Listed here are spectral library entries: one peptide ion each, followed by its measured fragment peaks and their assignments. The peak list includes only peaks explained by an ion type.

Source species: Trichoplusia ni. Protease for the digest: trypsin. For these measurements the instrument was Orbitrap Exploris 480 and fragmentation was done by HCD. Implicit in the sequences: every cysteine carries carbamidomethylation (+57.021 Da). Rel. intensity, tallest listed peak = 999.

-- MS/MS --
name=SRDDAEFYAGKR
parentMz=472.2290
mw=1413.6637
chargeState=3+
mass|Int.|annotation
120.082|979|F immonium
129.067|13|int(AG)
136.077|880|Y immonium
158.093|22|y1-17
175.120|227|y1
180.622|23|y3(2+)
186.125|54|int(GK)
201.088|16|int(AE)
207.114|47|int(YA-28)
216.141|81|y4(2+)
227.115|14|b2-17
235.109|16|int(YA)
237.603|12|b4(2+)
244.142|14|b2
273.122|11|b5(2+)
283.146|78|int(FY-28)
286.189|19|y2-17
297.673|110|y5(2+)
303.216|22|y2
311.140|12|int(FY)
337.643|18|b6(2+)
343.210|49|y3-17
360.237|377|y3
371.208|54|y6(2+)
414.248|65|y4-17
426.725|12|y7-18(2+)
431.275|815|y4
466.228|13|precursor-18(3+)
474.197|265|b4
517.239|16|a5
528.210|12|b5-17
545.235|371|b5
577.313|37|y5-17
594.340|627|y5
646.283|202|a6
656.270|17|b6-18
657.256|12|b6-17
674.278|999|b6
724.381|17|y6-17
741.409|233|y6
793.353|185|a7
803.337|34|b7-18
821.348|487|b7
870.450|24|y7
956.416|40|a8
984.412|64|b8
Chance of being right: 99%